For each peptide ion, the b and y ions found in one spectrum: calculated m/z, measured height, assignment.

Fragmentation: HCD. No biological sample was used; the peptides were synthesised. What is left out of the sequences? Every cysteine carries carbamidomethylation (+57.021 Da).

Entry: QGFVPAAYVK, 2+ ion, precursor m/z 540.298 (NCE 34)
147.113;325 [y1],186.087;407 [b2]
246.181;137 [y2],276.163;99 [y5²⁺]
324.689;191 [y6²⁺],333.156;237 [b3]
409.245;124 [y3],432.224;17 [b4]
480.282;100 [y4],551.319;101 [y5]
648.372;999 [y6],747.440;107 [y7]
834.414;251 [b8],951.530;66 [y9]

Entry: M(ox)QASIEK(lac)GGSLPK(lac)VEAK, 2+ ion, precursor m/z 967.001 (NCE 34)
147.113;783 [y1],276.101;421 [b2]
347.138;499 [b3],347.193;124 [y3]
434.170;198 [b4],743.430;999 [y6]
1000.567;130 [y9],1057.589;519 [y10]
1257.705;282 [y11],1386.747;378 [y12]
1487.741;154 [b13],1586.864;193 [y14]

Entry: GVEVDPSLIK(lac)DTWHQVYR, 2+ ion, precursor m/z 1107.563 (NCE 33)
157.097;999 [b2],175.119;947 [y1]
286.140;797 [b3],338.182;219 [y2]
385.208;80 [b4],437.251;211 [y3]
500.235;110 [b5],565.309;281 [y4]
652.823;47 [y9²⁺],702.368;402 [y5]
709.365;64 [y10²⁺],765.907;45 [y11²⁺]
797.404;79 [b8],809.423;49 [y12²⁺]
857.949;181 [y13²⁺],888.448;216 [y6]
889.441;211 [b15²⁺],989.495;510 [y7]
1104.522;462 [y8],1304.638;627 [y9]
1417.722;265 [y10],1530.806;89 [y11]
1617.838;78 [y12],1714.891;327 [y13]
1829.918;53 [y14]

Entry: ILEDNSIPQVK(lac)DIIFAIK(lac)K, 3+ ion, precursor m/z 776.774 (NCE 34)
147.113;199 [y1],227.175;246 [b2]
347.229;999 [y2],356.218;96 [b3]
460.313;349 [y3],471.245;92 [b4]
531.350;426 [y4],672.320;250 [b6]
678.419;738 [y5],772.458;275 [y12²⁺]
785.404;237 [b7],791.503;571 [y6]
904.587;181 [y7],1010.515;46 [b9]
1019.614;505 [y8],1219.730;308 [y9]
1318.798;211 [y10],1543.909;146 [y12]

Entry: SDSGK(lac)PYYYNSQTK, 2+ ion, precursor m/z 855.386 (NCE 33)
147.113;34 [y1],203.066;67 [b2]
248.160;33 [y2],290.098;66 [b3]
347.120;15 [b4],463.251;100 [y4]
547.236;81 [b5],577.294;130 [y5]
582.272;17 [y9²⁺],740.357;170 [y6]
903.421;191 [y7],1066.484;83 [y8]
1163.537;999 [y9],1363.653;20 [y10]

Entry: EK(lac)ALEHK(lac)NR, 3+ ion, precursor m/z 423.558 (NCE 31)
175.119;182 [y1],289.162;156 [y2]
313.672;432 [y4²⁺],330.166;46 [b2]
378.193;199 [y5²⁺],434.735;408 [y6²⁺]
470.254;999 [y7²⁺],489.278;345 [y3]
514.287;13 [b4],570.312;113 [y8²⁺]
626.337;224 [y4],755.379;178 [y5]
780.389;2 [b6],868.464;30 [y6]
939.501;5 [y7]

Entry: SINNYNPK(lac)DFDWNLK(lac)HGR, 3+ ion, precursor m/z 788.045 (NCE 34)
175.119;393 [y1],201.123;386 [b2]
232.140;287 [y2],315.166;135 [b3]
369.199;425 [y3],429.209;72 [b4]
491.764;55 [y7²⁺],549.278;51 [y8²⁺]
569.315;365 [y4],592.273;99 [b5]
680.326;69 [y10²⁺],682.399;241 [y5]
780.384;140 [y11²⁺],796.442;350 [y6]
828.910;999 [y12²⁺],885.932;118 [y13²⁺]
982.522;666 [y7],1097.549;277 [y8]
1244.617;498 [y9],1359.644;506 [y10]
1559.760;57 [y11],1656.813;256 [y12]

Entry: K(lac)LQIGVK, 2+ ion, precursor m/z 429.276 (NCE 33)
147.113;858 [y1],246.181;182 [y2]
303.203;820 [y3],314.207;324 [b2]
416.287;551 [y4],442.266;452 [b3]
544.345;621 [y5],555.350;22 [b4]
612.372;51 [b5],657.429;999 [y6]

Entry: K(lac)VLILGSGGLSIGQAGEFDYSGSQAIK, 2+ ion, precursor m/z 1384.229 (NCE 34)
147.113;122 [y1],300.192;811 [b2]
413.276;999 [b3],526.360;266 [b4]
603.346;100 [y6],690.378;153 [y7]
853.441;175 [y8],1115.537;124 [y10]
1301.601;227 [y12],1372.638;96 [y13]
1557.718;266 [y15],1757.834;157 [y17]

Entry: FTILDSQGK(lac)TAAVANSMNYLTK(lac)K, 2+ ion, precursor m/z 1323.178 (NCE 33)
249.123;319 [b2],347.229;630 [y2]
362.207;355 [b3],448.277;799 [y3]
561.361;404 [y4],590.318;241 [b5]
724.424;398 [y5],838.467;475 [y6]
1056.539;397 [y8],1170.582;479 [y9]
1241.620;999 [y10],1305.668;215 [b12]
1340.688;353 [y11],1411.725;411 [y12]
1482.762;427 [y13],1583.810;403 [y14]
1840.947;183 [y16]

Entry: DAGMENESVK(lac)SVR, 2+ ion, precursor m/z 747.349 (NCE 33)
175.119;953 [y1],187.071;156 [b2]
244.093;999 [b3],274.187;118 [y2]
361.219;284 [y3],375.133;71 [b4]
504.176;59 [b5],561.336;276 [y4]
660.404;133 [y5],876.479;435 [y7]
990.521;633 [y8],1119.564;629 [y9]
1307.626;98 [y11]

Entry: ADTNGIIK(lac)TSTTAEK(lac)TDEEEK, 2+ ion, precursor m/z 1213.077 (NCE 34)
459.183;534 [b5],649.268;340 [y5]
750.315;460 [y6],950.431;381 [y7]
1079.474;284 [y8],1150.511;425 [y9]
1439.638;559 [y12],1540.686;999 [y13]
1740.802;665 [y14]